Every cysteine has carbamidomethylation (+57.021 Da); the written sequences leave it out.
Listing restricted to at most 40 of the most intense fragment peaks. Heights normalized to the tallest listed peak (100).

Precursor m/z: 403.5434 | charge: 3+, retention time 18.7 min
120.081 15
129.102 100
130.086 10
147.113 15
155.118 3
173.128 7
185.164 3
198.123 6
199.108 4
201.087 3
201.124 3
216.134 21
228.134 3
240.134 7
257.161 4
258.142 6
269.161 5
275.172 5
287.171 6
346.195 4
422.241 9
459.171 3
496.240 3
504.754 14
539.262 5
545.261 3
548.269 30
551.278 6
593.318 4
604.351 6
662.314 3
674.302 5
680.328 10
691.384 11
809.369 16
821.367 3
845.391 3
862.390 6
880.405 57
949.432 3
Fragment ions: 120.081 immonium F | 129.102 y1-H2O | 130.086 y1-NH3 | 147.113 y1 | 173.128 a2 | 198.123 int. SK-H2O | 201.087 int. AE | 201.124 b2 | 216.134 int. SK | 257.161 y2-H2O | 258.142 y2-NH3 | 269.161 int. SKA-H2O | 275.172 y2 | 287.171 int. SKA | 422.241 y3 | 459.171 int. AEEE | 496.240 y8-NH3^2 | 504.754 y8^2 | 539.262 y9-H2O^2 | 548.269 y9^2 | 551.278 y4 | 662.314 y5-H2O | 680.328 y5 | 809.369 y6 | 862.390 y7-H2O | 880.405 y7
Candidates, best first: {"ISKAEEEFQK": "very strong, 99%"}
Mods: none
Elemental formula: C53H85N13O19
Precursor mass error: -0.1 ppm
Share of listed intensity explained: 86%
Cleavages seen: 9 of 9
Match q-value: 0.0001
Order not fixed by the main ion series: none

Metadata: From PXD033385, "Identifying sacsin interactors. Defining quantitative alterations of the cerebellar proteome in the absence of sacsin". Species listed for the study: Homo sapiens and Mus musculus. Conditions of this sample: strain: C57BL/6; material: cerebellum; genotype: Sacs knockout; extract: whole tissue lysate (8 M urea); method: Orbitrap Exploris 480. Protein digestion was performed with trypsin. Ion dissociation was performed by HCD.